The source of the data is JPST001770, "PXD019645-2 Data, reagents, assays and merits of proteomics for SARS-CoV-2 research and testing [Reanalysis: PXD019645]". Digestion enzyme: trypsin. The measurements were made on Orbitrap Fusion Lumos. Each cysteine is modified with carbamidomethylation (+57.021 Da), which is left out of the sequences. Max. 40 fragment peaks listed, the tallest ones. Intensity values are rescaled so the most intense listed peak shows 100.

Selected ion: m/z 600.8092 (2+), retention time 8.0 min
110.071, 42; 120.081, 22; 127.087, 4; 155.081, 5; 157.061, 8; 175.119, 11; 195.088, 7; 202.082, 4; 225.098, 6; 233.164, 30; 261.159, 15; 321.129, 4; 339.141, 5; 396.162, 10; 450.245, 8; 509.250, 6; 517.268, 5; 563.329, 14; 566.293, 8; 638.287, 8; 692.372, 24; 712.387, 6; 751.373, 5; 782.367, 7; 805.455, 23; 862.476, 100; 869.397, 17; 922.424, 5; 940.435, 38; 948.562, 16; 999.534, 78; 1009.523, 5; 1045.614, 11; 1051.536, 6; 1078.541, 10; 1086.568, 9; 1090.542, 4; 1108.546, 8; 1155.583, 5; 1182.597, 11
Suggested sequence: FTM[+15.9949]IEIKM[+15.9949]R [99%]
PTMs: oxidation on M3 and oxidation on M8; Elemental formula: C52H89N13O15S2; Theoretical neutral mass: 1199.6043 Da; Error: -0.3 ppm; Explained intensity: 21%; Bonds covered: 5 of 8; Residues the ladder does not order: F1-M3, K7-M8
Fragment ions:
y1	175.119
y3	450.245
y4	563.329
y5	692.372
y6	805.455
b3	396.162
b4	509.250
b5	638.287
b6	751.373
imm. F	120.081